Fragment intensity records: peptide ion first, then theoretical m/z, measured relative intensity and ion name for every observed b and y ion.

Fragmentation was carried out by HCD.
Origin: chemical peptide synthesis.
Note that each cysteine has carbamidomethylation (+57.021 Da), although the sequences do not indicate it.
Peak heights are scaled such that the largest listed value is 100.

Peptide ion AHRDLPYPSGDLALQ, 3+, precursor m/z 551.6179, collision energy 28
147.076 (77.0%) <y1>
209.103 (3.6%) <b2>
260.160 (21.0%) <y2>
297.161 (1.8%) <b5^2>
331.198 (0.4%) <y3>
345.688 (10.4%) <b6^2>
365.204 (1.3%) <b3>
427.219 (6.8%) <b7^2>
475.746 (4.5%) <b8^2>
480.231 (3.3%) <b4>
519.262 (4.8%) <b9^2>
547.773 (1.8%) <b10^2>
593.315 (18.6%) <b5>
605.286 (100.0%) <b11^2>
661.828 (72.1%) <b12^2>
690.368 (2.7%) <b6>
697.347 (99.8%) <b13^2>
703.362 (0.4%) <y7>
753.889 (18.7%) <b14^2>
800.415 (2.6%) <y8>
853.432 (41.2%) <b7>
1037.516 (1.5%) <b9>
1209.565 (9.9%) <b11>
1322.649 (1.3%) <b12>
1393.686 (4.7%) <b13>

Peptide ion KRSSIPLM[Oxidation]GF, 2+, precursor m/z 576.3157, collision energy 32
166.086 (14.9%) <y1>
223.108 (20.9%) <y2>
285.203 (2.8%) <b2>
286.679 (1.5%) <b5^2>
335.206 (12.1%) <b6^2>
370.143 (40.3%) <y3>
391.748 (24.6%) <b7^2>
459.267 (6.6%) <b4>
465.266 (35.1%) <b8^2>
483.227 (4.0%) <y4>
493.776 (9.7%) <b9^2>
572.352 (100.0%) <b5>
580.280 (47.2%) <y5>
669.404 (9.3%) <b6>
782.488 (65.8%) <b7>
929.524 (13.9%) <b8>
986.545 (3.3%) <b9>
1023.529 (1.0%) <y9>

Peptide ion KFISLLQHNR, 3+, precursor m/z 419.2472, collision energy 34
175.119 (100.0%) <y1>
213.614 (6.3%) <y3^2>
276.171 (3.2%) <b2>
289.162 (15.1%) <y2>
334.185 (5.7%) <y5^2>
389.255 (2.4%) <b3>
390.727 (4.3%) <y6^2>
426.221 (27.3%) <y3>
434.243 (9.9%) <y7^2>
476.287 (3.3%) <b4>
484.290 (2.2%) <b8^2>
490.785 (4.7%) <y8^2>
554.279 (25.1%) <y4>
589.371 (5.6%) <b5>
667.363 (20.0%) <y5>
702.455 (1.9%) <b6>
780.448 (5.4%) <y6>
867.480 (15.2%) <y7>
980.564 (1.1%) <y8>

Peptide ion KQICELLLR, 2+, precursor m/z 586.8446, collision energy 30
175.119 (17.5%) <y1>
257.161 (11.8%) <b2>
288.203 (9.3%) <y2>
370.245 (13.6%) <b3>
401.287 (10.0%) <y3>
402.226 (3.6%) <y6^2>
458.768 (1.5%) <y7^2>
514.371 (13.1%) <y4>
522.797 (7.3%) <y8^2>
530.276 (2.0%) <b4>
643.414 (14.2%) <y5>
659.318 (3.4%) <b5>
772.402 (3.7%) <b6>
803.444 (57.9%) <y6>
885.486 (4.9%) <b7>
916.528 (100.0%) <y7>
998.570 (3.2%) <b8>
1044.587 (61.0%) <y8>

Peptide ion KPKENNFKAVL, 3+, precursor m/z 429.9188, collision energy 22
132.102 (38.7%) <y1>
226.155 (3.2%) <b2>
231.170 (4.9%) <y2>
403.232 (4.3%) <y7^2>
429.727 (49.7%) <b7^2>
493.775 (2.5%) <b8^2>
529.293 (16.6%) <b9^2>
531.801 (4.8%) <y9^2>
577.371 (8.8%) <y5>
578.827 (49.3%) <b10^2>
580.327 (100.0%) <y10^2>

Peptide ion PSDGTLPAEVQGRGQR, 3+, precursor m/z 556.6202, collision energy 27
175.119 (1.4%) <y1>
185.092 (15.5%) <b2>
300.119 (8.6%) <b3>
303.178 (0.2%) <y2>
357.140 (2.9%) <b4>
360.199 (0.6%) <y3>
400.728 (4.2%) <y7^2>
458.188 (3.3%) <b5>
465.249 (0.5%) <y8^2>
500.768 (1.1%) <y9^2>
549.294 (69.9%) <y10^2>
571.272 (4.9%) <b6>
573.322 (0.4%) <y5>
605.836 (21.5%) <y11^2>
656.360 (11.2%) <y12^2>
684.871 (43.9%) <y13^2>
739.362 (0.3%) <b8>
742.384 (75.1%) <y14^2>
747.371 (1.0%) <b15^2>
785.900 (100.0%) <y15^2>
868.405 (0.5%) <b9>
1097.581 (0.5%) <y10>

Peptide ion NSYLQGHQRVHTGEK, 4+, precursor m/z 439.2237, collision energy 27
147.113 (8.4%) <y1>
167.092 (0.9%) <y3^2>
202.082 (9.1%) <b2>
217.616 (1.2%) <y4^2>
333.177 (3.4%) <y3>
364.528 (4.5%) <y9^3>
365.146 (2.9%) <b3>
383.535 (26.0%) <y10^3>
426.222 (49.6%) <y11^3>
434.225 (7.3%) <y4>
463.916 (100.0%) <y12^3>
477.759 (12.6%) <y8^2>
518.271 (43.9%) <y13^3>
546.289 (8.9%) <y9^2>
547.281 (33.7%) <y14^3>
571.283 (1.7%) <y5>
574.800 (58.6%) <y10^2>
638.829 (63.0%) <y11^2>
670.352 (1.1%) <y6>
695.371 (47.4%) <y12^2>
826.453 (1.0%) <y7>
954.512 (1.3%) <y8>

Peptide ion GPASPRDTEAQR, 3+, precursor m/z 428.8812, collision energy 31
155.081 (13.2%) <b2>
175.119 (3.3%) <y1>
226.119 (2.4%) <b3>
374.215 (3.0%) <y3>
410.203 (8.4%) <b5>
486.746 (19.4%) <y8^2>
530.263 (33.6%) <y9^2>
565.781 (100.0%) <y10^2>
604.305 (2.2%) <y5>
614.307 (2.4%) <y11^2>

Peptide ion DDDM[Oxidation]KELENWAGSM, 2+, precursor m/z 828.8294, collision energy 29
150.058 (100.0%) <y1>
231.061 (18.6%) <b2>
237.090 (80.5%) <y2>
294.112 (37.0%) <y3>
346.088 (62.2%) <b3>
365.149 (34.2%) <y4>
493.124 (18.4%) <b4>
551.228 (20.7%) <y5>
553.719 (22.6%) <b9^2>
646.759 (42.6%) <b10^2>
665.271 (16.0%) <y6>
682.277 (23.8%) <b11^2>
710.788 (14.2%) <b12^2>
750.261 (24.3%) <b6>
863.345 (38.2%) <b7>
992.388 (28.8%) <b8>
1106.431 (46.7%) <b9>